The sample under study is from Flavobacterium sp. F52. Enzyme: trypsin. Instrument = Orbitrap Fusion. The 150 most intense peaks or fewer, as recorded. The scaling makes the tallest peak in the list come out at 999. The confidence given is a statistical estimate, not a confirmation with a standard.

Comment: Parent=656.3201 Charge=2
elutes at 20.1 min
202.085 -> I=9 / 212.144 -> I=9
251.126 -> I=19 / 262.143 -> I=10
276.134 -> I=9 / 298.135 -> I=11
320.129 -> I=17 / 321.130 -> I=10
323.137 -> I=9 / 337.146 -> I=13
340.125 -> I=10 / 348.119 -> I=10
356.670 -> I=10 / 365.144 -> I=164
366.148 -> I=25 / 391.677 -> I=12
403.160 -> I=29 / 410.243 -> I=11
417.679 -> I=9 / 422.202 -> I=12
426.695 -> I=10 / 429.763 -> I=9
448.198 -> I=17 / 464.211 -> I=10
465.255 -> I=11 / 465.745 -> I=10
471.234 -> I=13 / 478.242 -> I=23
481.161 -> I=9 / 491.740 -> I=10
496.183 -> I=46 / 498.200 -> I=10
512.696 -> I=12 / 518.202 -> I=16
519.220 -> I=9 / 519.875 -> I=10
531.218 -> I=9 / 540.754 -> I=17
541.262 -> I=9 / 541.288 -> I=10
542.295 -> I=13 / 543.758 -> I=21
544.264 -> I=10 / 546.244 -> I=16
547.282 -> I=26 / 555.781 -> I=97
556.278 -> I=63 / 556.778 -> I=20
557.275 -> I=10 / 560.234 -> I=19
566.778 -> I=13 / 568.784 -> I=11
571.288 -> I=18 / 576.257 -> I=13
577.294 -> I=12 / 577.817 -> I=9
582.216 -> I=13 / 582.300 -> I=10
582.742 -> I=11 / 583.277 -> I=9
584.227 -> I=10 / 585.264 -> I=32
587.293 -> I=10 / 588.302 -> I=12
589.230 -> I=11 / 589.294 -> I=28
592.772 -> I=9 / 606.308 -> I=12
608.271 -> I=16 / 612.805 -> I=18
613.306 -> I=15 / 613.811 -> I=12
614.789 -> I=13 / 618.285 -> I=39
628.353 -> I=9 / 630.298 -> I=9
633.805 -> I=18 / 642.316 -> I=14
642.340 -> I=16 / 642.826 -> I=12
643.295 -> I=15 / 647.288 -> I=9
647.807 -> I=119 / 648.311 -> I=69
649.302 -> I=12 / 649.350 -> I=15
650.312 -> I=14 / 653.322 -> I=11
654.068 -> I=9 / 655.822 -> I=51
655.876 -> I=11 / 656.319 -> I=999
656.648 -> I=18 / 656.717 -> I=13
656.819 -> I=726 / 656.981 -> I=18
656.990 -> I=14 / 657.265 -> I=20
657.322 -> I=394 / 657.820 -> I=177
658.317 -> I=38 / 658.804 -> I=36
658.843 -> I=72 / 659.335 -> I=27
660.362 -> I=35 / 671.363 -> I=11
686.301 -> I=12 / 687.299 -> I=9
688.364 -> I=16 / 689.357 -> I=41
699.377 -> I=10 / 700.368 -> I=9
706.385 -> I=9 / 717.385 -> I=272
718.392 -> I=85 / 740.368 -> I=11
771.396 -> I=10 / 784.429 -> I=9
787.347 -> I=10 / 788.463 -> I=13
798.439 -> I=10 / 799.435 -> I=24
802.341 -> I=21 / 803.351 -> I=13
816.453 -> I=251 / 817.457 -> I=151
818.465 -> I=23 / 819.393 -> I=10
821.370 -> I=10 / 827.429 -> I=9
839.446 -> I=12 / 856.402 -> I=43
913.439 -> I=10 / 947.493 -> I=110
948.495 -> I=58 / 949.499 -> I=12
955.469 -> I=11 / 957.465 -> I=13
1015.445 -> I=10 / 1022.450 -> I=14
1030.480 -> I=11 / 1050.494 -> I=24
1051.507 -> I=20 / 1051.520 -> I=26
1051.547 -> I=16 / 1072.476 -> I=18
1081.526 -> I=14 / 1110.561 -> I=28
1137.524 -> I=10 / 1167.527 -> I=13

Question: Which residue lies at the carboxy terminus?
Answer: K, lysine.

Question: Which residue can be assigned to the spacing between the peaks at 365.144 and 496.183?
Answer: The interval measures 131.039 and matches methionine (M), residue mass 131.040.

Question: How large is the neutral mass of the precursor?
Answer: From (m/z − 1.00728) × 2 we get 1310.626 Da.

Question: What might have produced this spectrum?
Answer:
- SNYMVGLREDK (prob. 99%)

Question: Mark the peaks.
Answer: 202.085 [b2] | 262.143 [y2] | 337.146 [a3] | 348.119 [b3-NH3] | 365.144 [b3] | 366.148 [b3 iso1] | 465.745 [y8-NH3++] | 496.183 [b4] | 547.282 [y4] | 555.781 [y9++] | 556.278 [y9++ iso1] | 556.778 [y9++ iso2] | 557.275 [y9++ iso3] | 612.805 [y10++] | 613.306 [y10++ iso1] | 613.811 [y10++ iso2] | 647.807 [precursor-NH3++] | 648.311 [precursor-NH3++ iso1] | 656.319 [precursor++] | 656.819 [precursor++ iso1] | 660.362 [y5] | 699.377 [y6-H2O] | 700.368 [y6-NH3] | 717.385 [y6] | 718.392 [y6 iso1] | 798.439 [y7-H2O] | 799.435 [y7-NH3] | 816.453 [y7] | 817.457 [y7 iso1] | 818.465 [y7 iso2] | 947.493 [y8] | 948.495 [y8 iso1] | 949.499 [y8 iso2] | 1050.494 [b9] | 1110.561 [y9]

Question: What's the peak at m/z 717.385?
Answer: For m/z 717.385, the assignment is y6: the last 6 residues (GLREDK), charge 1+.

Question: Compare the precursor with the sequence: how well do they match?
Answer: Error in ppm: -2.5 (calculated m/z 656.3217).

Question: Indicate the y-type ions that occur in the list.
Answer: y2, y4, y5, y6, y7, y8, y9 and y10.

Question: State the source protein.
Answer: ATP-dependent 6-phosphofructokinase (pfkA, A0A1G5HEW4, Flavobacterium anhuiense), residues 289 to 299.